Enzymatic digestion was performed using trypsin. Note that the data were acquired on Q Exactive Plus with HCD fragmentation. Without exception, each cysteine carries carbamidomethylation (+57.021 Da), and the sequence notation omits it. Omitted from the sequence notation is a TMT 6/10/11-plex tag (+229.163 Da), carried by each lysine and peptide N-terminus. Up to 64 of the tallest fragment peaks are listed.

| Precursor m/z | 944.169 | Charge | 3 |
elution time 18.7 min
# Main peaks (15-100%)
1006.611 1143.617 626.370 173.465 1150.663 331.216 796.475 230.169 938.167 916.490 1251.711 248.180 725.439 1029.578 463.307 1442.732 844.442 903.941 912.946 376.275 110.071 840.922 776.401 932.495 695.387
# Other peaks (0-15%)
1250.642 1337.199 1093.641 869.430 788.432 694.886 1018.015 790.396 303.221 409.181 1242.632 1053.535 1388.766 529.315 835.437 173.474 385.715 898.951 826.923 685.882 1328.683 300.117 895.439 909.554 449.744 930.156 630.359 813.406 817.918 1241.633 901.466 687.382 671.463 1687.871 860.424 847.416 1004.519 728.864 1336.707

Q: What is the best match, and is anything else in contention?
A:
1. TPTTGTQLNPSDHTGSPIAVYSK, probability 99%

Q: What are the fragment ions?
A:
imm H	110.071
intact tag	230.169
PSD internal	300.117
a1	303.221
b1	331.216
y1	376.275
y2	463.307
b3	529.315
y3	626.370
b4	630.359
y11-H2O²⁺	685.882
b5	687.382
y11²⁺	694.886
y11²⁺+i	695.387
y4	725.439
b6	788.432
b13²⁺	790.396
y5	796.475
y14-H2O²⁺	835.437
b14²⁺	840.922
y14²⁺	844.442
b15-H2O²⁺	860.424
b15²⁺	869.430
y15²⁺	901.466
b16-H2O²⁺	903.941
y6	909.554
b16²⁺	912.946
b7	916.490
prec-H2O³⁺	938.167
y7	1006.611
b18²⁺	1018.015
b8	1029.578
b19²⁺	1053.535
y8	1093.641
b9	1143.617
y9	1150.663
y22-H2O²⁺	1241.633
y22²⁺	1250.642
y10	1251.711
y11	1388.766
b12	1442.732
y14	1687.871

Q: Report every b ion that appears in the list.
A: b1, b3, b4, b5, b6, b7, b8, b9, b12, b13, b14, b15, b16, b18 and b19.

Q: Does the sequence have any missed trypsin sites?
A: Missed sites: 0.

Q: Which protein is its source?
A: L-glutamate gamma-semialdehyde dehydrogenase (CTHT_0060010, G0SEX2, Chaetomium thermophilum), residues 57 to 79.